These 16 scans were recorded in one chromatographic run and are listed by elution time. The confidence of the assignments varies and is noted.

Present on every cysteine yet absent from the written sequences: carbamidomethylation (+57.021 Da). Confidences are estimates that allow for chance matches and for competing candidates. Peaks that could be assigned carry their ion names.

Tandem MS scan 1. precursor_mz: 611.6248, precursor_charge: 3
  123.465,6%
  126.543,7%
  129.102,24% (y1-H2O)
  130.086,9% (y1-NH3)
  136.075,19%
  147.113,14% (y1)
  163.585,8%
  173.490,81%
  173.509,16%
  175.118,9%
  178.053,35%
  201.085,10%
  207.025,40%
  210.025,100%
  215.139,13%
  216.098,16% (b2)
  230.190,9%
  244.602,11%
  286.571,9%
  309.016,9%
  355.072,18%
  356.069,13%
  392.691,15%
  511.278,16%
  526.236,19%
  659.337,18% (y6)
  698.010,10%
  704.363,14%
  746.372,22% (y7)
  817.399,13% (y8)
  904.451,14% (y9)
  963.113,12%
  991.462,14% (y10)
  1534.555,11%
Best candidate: TNATSPGVNSSASPQATDK [good, 90%]
Molecular formula: C73H121N23O32
Calculated monoisotopic mass: 1831.8548 Da
Mass error: -1.2 ppm
Order not shown by the fragments: T1-N2, A3-N9, P14-D18

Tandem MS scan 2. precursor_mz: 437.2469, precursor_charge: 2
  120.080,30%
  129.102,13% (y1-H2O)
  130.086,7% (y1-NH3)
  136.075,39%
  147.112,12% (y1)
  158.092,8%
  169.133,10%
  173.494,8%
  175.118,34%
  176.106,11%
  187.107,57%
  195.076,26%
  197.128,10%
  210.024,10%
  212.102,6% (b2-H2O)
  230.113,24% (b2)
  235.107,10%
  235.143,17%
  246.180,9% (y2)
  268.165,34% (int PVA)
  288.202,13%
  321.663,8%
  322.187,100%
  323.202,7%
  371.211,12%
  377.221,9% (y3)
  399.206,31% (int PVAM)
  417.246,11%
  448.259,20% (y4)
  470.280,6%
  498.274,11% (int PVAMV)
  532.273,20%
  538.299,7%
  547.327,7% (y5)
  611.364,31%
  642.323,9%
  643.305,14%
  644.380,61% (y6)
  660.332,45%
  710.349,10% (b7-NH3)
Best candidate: TQPVAMVK [firm, 99%]
Molecular formula: C38H68N10O11S
Calculated monoisotopic mass: 872.4790 Da
Mass error: +0.3 ppm
Order not shown by the fragments: T1-Q2

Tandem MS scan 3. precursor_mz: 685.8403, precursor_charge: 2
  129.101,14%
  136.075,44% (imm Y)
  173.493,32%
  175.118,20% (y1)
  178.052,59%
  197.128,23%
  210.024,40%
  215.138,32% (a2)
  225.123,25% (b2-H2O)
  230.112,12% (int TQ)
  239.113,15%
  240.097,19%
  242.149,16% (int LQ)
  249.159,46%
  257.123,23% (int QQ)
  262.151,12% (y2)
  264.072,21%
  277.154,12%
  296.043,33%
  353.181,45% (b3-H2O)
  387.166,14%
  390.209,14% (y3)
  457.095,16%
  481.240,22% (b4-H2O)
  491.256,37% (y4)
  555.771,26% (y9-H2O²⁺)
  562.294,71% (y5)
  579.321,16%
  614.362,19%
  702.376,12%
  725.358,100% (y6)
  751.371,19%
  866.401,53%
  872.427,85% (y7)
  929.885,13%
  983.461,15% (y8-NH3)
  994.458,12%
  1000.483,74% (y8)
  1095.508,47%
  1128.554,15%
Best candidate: ELQQFYATQSR [firm, 99%]
Molecular formula: C60H91N17O20
Calculated monoisotopic mass: 1369.6626 Da
Mass error: +2.5 ppm
Order not shown by the fragments: E1-Q3

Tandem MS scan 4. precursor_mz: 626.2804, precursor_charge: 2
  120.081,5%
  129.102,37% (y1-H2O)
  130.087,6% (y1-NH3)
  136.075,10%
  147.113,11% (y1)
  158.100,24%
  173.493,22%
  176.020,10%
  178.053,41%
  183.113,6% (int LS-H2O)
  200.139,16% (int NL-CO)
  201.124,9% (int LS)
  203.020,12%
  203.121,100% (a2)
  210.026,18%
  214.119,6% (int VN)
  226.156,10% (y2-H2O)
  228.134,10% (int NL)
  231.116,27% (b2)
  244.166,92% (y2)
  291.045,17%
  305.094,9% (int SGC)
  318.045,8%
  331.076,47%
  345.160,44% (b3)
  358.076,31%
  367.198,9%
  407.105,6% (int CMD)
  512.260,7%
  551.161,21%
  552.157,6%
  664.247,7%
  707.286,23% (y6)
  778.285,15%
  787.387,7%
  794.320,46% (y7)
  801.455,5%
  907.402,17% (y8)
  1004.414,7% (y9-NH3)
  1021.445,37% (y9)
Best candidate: MVNLSGCMDPK [firm, 99%]
Molecular formula: C50H86N14O17S3
Calculated monoisotopic mass: 1250.5458 Da
Mass error: +0.4 ppm
Order not shown by the fragments: M1-V2, G6-D9

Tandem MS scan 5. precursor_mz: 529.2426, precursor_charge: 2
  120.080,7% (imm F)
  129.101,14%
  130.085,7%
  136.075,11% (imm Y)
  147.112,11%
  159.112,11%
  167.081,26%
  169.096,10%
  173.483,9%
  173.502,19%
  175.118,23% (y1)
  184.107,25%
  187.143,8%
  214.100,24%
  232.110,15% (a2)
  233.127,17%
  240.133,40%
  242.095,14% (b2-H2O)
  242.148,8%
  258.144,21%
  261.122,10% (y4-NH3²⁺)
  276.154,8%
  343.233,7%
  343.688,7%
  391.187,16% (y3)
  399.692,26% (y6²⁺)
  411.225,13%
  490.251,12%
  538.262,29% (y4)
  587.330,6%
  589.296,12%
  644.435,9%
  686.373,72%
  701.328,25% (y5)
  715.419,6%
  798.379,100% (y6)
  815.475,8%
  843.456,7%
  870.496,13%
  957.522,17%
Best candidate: QMPYFTDR [firm, 99%]
Molecular formula: C47H68N12O14S
Calculated monoisotopic mass: 1056.4699 Da
Mass error: +0.7 ppm
Order not shown by the fragments: Q1-M2, T6-D7
Probably co-isolated: VSALPVVDEK, 2+, precursor 528.80. Ions: y1 147.112, b3 258.144, y2 276.154, y4 490.251, y6 686.373, y8 870.496, y9 957.522

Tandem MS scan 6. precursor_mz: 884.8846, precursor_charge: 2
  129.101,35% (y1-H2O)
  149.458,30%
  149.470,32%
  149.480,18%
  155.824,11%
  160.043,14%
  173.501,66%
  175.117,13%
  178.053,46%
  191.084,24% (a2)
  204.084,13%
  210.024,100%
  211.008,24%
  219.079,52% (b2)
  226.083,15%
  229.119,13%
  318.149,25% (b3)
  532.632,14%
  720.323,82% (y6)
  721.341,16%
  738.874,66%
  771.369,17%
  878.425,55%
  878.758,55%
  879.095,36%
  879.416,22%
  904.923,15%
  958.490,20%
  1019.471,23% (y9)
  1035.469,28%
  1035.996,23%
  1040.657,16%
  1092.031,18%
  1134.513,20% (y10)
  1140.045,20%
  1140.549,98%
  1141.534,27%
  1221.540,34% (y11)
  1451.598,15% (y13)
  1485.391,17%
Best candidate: SMVETSDGLEPSEMEK [good, 90%]
Molecular formula: C71H117N17O31S2
Calculated monoisotopic mass: 1767.7543 Da
Mass error: +0.2 ppm
Order not shown by the fragments: S1-M2, E4-T5, G8-E10, P11-K16

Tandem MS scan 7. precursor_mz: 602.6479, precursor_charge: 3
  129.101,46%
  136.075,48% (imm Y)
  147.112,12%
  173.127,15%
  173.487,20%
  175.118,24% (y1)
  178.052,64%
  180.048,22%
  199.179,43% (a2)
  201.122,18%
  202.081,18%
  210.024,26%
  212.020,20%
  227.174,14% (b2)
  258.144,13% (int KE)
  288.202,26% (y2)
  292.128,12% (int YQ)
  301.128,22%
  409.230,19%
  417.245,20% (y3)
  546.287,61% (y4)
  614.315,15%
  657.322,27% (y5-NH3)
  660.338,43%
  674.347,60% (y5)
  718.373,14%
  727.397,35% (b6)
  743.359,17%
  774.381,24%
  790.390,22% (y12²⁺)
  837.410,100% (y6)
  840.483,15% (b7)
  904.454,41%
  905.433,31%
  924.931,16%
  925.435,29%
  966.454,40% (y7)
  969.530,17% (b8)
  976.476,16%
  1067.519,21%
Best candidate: LIKEDQLEYQEELR [firm, 99%]
Molecular formula: C79H128N20O28
Calculated monoisotopic mass: 1804.9207 Da
Mass error: +0.7 ppm
Order not shown by the fragments: K3-Q6

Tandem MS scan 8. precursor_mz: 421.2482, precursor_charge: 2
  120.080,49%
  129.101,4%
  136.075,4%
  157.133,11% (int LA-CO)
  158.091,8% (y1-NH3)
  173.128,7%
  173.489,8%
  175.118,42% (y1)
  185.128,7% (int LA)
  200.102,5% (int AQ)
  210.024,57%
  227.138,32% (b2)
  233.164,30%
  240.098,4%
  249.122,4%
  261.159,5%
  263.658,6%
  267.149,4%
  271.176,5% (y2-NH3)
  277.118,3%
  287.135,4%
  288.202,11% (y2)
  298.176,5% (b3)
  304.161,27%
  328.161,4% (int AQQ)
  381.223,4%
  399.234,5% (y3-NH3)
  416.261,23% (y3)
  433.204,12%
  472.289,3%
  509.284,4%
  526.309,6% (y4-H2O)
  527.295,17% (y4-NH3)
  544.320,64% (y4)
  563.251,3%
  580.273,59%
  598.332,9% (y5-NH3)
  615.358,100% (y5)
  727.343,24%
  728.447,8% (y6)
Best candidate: [+42.0106]-ALAQQLR [firm, 99%]
Molecular formula: C36H64N12O11
Calculated monoisotopic mass: 840.4818 Da
Mass error: +0.1 ppm
Order not shown by the fragments: none

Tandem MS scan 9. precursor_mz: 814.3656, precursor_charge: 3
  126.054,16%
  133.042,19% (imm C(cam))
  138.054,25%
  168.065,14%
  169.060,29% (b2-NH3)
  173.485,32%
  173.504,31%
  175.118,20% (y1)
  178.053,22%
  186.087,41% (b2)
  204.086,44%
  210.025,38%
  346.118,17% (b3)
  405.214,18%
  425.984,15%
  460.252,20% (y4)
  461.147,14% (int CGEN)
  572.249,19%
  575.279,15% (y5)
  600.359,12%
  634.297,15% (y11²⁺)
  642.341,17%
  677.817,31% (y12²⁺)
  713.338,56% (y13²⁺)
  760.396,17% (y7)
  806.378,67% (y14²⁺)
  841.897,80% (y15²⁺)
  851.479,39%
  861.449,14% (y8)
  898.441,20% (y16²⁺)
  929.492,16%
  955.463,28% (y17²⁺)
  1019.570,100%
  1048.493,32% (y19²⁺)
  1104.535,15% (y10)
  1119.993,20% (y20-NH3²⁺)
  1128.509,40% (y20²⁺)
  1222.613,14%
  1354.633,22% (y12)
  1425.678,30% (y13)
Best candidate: GQCGENLAWASYDQTGKDVADR [firm, 99%]
Molecular formula: C101H153N31O38S
Calculated monoisotopic mass: 2440.0714 Da
Mass error: +1.5 ppm
Order not shown by the fragments: G1-Q2, G4-E5, D13-Q14, G16-K17, V19-D21

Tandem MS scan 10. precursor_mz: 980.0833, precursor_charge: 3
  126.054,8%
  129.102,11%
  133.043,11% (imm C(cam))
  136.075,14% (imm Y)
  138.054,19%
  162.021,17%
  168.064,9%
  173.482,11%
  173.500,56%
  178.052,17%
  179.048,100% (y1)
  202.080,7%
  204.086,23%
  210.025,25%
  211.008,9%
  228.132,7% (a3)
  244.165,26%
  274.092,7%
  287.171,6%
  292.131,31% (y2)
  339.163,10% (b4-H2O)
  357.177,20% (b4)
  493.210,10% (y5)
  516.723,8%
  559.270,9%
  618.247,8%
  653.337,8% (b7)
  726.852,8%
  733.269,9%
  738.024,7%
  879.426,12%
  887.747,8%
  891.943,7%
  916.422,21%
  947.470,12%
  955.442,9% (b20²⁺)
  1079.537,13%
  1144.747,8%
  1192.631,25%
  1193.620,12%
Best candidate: SPATPQAKPDGAAGMAAEEEEDEYSGGLC [tentative, 60%]

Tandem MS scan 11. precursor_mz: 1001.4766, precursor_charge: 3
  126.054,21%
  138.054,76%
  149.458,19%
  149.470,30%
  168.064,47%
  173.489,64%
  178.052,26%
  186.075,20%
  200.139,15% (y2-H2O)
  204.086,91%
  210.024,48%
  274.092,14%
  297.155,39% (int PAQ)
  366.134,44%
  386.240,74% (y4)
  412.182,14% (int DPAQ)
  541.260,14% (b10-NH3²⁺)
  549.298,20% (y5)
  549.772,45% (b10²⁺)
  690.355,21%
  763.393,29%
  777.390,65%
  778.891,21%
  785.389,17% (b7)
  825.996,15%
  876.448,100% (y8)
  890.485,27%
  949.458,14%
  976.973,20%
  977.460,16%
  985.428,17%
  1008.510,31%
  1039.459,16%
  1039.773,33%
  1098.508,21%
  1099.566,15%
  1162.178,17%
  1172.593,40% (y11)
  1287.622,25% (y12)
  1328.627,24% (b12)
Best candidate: SFQALHTANQMVNICDPAQPETYPAAK [good, 90%]
Molecular formula: C130H200N36O42S2
Calculated monoisotopic mass: 3001.4062 Da
Mass error: +0.6 ppm
Order not shown by the fragments: S1-T7, A8-Q10, M11-V12, N13-C15, P17-Q19, P20-T22, P24-K27

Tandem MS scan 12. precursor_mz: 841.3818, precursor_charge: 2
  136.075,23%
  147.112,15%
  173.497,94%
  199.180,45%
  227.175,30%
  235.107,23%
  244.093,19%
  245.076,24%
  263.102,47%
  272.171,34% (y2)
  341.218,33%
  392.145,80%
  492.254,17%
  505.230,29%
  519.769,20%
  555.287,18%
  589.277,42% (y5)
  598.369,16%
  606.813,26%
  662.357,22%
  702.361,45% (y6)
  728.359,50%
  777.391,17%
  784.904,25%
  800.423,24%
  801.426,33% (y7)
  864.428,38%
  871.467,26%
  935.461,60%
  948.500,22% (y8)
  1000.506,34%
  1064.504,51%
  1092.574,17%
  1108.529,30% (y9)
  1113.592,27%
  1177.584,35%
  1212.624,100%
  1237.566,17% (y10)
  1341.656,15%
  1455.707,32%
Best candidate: ISDEECFVLGMEPR [firm, 99%]
Molecular formula: C71H112N18O25S2
Calculated monoisotopic mass: 1680.7487 Da
Mass error: +0.2 ppm
Order not shown by the fragments: I1-E4, G10-E12, P13-R14
Probably co-isolated: FDEILEASDGIM[+15.9949]VAR, 2+, precursor 841.41. Ions: b2 263.102, b3 392.145, b4 505.230, y7 777.391, y8 864.428, y9 935.461, y10 1064.504, y11 1177.584

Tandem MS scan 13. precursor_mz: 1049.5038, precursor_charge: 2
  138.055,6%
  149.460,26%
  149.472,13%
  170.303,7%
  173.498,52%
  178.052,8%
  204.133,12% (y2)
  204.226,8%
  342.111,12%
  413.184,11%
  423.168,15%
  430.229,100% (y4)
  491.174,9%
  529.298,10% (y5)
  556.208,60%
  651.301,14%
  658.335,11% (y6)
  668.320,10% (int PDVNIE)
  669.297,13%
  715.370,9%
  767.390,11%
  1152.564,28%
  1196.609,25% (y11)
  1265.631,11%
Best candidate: CPTVDIDTPDVNIEVPEGK [good, 90%]
Molecular formula: C89H144N22O34S
Calculated monoisotopic mass: 2096.9936 Da
Mass error: -0.3 ppm
Order not shown by the fragments: C1-T8, P9-I13, P16-E17, G18-K19

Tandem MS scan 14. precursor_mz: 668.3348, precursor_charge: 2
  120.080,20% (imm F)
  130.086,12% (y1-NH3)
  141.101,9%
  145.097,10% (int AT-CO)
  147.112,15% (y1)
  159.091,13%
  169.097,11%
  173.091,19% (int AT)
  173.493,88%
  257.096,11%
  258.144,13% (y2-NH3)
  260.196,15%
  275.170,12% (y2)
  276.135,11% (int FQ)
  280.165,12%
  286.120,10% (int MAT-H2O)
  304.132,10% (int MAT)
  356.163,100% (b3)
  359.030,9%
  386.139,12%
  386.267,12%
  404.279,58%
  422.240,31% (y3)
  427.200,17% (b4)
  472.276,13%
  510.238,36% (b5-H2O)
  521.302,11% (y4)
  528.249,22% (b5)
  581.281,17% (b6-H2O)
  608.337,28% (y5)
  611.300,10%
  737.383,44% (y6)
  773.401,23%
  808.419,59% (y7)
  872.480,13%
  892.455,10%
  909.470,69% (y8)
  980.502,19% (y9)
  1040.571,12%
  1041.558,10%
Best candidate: [-17.0265]-QLMATAESVFQK [firm, 99%]
Molecular formula: C59H94N14O19S
Calculated monoisotopic mass: 1334.6540 Da
Mass error: +0.8 ppm
Order not shown by the fragments: Q1-M3

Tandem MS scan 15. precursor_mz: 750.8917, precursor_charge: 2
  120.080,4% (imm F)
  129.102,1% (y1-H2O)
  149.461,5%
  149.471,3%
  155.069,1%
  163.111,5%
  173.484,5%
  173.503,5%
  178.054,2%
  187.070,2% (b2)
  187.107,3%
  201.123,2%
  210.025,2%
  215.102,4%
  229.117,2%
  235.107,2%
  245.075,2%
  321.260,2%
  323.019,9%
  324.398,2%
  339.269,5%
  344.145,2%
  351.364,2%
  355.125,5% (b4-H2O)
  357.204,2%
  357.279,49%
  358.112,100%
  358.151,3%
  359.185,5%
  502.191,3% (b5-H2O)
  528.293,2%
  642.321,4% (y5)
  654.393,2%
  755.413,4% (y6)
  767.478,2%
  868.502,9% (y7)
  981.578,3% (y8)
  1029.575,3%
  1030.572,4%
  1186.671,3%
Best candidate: EGADFILLNFSFK [good, 90%]
Molecular formula: C72H105N15O20
Calculated monoisotopic mass: 1499.7660 Da
Mass error: +1.9 ppm
Order not shown by the fragments: E1-G2, A3-F5, N9-K13

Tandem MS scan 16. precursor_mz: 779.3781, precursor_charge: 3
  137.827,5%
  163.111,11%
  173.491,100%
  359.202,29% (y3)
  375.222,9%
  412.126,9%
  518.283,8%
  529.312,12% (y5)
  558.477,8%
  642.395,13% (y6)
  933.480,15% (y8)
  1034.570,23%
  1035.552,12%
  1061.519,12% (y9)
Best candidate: ELCGLSSVANLMQCMLAVSPR [good, 90%]
Molecular formula: C96H166N28O31S4
Calculated monoisotopic mass: 2335.1157 Da
Mass error: -1.4 ppm
Order not shown by the fragments: E1-M12, C14-M15, A17-V18, S19-R21

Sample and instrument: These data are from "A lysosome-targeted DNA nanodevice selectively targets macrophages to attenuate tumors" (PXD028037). The biological source of the sample is Mus musculus. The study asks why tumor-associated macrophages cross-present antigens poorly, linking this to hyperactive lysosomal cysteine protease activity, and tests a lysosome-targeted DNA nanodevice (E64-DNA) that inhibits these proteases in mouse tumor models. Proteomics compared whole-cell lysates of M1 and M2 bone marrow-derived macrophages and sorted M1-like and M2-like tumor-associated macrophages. Proteolysis was carried out with trypsin. Instrument used: Orbitrap Fusion Lumos. Fragmentation used: HCD.